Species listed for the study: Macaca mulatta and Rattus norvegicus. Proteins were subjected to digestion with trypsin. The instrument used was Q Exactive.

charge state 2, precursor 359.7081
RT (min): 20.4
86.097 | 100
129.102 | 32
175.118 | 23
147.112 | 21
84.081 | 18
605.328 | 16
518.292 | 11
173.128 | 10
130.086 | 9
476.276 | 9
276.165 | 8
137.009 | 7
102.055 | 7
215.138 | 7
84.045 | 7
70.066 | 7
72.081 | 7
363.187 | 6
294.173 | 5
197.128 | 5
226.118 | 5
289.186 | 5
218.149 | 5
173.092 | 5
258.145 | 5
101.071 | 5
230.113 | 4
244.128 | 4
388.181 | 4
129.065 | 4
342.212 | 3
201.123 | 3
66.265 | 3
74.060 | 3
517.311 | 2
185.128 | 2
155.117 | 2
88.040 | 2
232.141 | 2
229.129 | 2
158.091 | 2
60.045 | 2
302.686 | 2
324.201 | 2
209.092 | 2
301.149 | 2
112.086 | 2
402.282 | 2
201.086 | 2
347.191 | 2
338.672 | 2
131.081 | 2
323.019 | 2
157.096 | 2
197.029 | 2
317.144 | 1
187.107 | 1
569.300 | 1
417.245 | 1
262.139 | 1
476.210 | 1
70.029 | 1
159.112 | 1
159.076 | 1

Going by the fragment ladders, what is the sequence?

Neutral mass 717.402 Da (precursor m/z 359.7081, 2+).

From a start of water plus a proton (19.018), the y ions read from the C-terminal end:
y1 147.112: +128.094 = K
y2 218.149: +71.037 = A
y3 289.186: +71.037 = A
y4 417.245: +128.059 = Q
y5 518.292: +101.047 = T
y6 605.328: +87.036 = S
Remaining mass between the last y ion and MH+: 113.08 = L/I

For the matched peptide, LSTQAAK, the calculated mass is 717.402 Da. Caveat: nothing in these steps tells L from I.

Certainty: confident, 99%
Annotation: imm. L/I = 86.10 | y1-H2O = 129.10 | y1 = 147.11 | imm. K-NH3 = 84.08 | y6 = 605.33 | y5 = 518.29 | a2 = 173.13 | y1-NH3 = 130.09 | imm. Q-NH3 = 84.05 | y3 = 289.19 | y2 = 218.15 | imm. Q = 101.07 | internal TQ = 230.11 | internal STQA = 388.18 | b2 = 201.12 | imm. T = 74.06 | imm. S = 60.05 | internal TQA = 301.15 | internal STQ = 317.14 | y4 = 417.25